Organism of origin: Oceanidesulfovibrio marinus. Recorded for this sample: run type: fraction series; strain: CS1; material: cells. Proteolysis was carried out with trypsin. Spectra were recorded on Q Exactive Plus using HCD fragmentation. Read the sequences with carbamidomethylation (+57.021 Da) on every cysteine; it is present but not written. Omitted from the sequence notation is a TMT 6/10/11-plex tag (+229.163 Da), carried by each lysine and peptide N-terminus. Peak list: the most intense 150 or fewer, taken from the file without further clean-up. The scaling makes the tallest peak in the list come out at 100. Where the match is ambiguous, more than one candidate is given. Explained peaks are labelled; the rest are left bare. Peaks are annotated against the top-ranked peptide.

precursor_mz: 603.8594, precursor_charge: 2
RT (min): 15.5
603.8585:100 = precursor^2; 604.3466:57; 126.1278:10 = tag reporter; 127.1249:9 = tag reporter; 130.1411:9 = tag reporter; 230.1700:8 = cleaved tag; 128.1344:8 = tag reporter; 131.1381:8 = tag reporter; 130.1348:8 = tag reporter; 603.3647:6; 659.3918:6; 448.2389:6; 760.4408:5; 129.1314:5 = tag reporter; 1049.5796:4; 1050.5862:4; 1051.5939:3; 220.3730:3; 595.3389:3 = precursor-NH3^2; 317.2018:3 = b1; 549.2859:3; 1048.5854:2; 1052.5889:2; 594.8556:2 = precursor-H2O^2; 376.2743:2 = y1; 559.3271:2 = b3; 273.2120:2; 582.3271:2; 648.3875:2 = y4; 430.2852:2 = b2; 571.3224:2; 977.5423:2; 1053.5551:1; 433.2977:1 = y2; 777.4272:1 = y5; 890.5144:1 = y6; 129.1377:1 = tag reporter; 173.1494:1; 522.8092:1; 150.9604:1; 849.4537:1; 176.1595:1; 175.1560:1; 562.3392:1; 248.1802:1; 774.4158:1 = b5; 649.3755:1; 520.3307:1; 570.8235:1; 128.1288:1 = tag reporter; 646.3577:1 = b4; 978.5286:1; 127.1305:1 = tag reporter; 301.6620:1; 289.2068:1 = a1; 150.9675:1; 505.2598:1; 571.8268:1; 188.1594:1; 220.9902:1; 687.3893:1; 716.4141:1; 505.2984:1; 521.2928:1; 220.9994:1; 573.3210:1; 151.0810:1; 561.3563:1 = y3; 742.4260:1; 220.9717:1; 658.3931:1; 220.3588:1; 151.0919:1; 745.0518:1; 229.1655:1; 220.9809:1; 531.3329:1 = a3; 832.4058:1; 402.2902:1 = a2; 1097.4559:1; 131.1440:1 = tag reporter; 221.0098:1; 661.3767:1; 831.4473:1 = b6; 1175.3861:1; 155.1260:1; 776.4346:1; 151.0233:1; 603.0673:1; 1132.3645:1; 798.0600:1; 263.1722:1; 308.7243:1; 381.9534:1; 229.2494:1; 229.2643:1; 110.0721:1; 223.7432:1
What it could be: {"SLESQGK": "99%"}
Formula: C46[13C]8H93N11[15N]2O17
Calculated monoisotopic mass: 1205.7021 Da
Cleavages seen: 6 of 6
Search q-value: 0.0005
Protein match: Trigger factor (tig, A0A6P1ZGE1)
Residues the ladder does not order: none